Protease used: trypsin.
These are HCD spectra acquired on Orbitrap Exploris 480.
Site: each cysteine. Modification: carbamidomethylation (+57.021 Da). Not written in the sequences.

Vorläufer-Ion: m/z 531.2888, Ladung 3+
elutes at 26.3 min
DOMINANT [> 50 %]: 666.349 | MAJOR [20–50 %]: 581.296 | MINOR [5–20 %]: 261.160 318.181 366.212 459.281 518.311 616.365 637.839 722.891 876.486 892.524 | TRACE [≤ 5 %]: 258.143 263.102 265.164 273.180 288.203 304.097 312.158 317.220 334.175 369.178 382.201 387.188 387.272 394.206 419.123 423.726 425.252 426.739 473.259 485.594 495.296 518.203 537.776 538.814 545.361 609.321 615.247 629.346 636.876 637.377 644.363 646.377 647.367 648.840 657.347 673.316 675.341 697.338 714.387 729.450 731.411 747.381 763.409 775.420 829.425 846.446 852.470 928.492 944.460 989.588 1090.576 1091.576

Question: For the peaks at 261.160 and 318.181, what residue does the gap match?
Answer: Taking the difference yields 57.021, in agreement with glycine (G), residue mass 57.021.

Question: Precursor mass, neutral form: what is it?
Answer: The value is 1590.845 Da, the product of (m/z − 1.00728) and 3.

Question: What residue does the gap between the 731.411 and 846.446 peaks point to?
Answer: It works out to 115.035, which fits aspartate (D) (residue mass 115.027).

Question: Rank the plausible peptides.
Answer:
  FLGLSEVDADTLRR: probable

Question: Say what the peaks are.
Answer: GLS internal (258.14) | b2 (261.16) | y4²⁺ (273.18) | b3 (318.18) | y6²⁺ (366.21) | GLSE internal (387.19) | y7²⁺ (423.73) | y8²⁺ (473.26) | y9²⁺ (537.78) | y10²⁺ (581.30) | y11²⁺ (637.84) | y12-H2O²⁺ (657.35) | y12²⁺ (666.35) | y6-NH3 (714.39) | y13²⁺ (722.89) | y6 (731.41) | y7 (846.45) | y8-NH3 (928.49)

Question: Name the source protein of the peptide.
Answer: Aldo/keto reductase (HNV28_22145, A0A7Y4MSE7), residues 151 to 164 (not unique: other genes encoding it, 1).

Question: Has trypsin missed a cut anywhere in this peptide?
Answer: n = 1; after R13.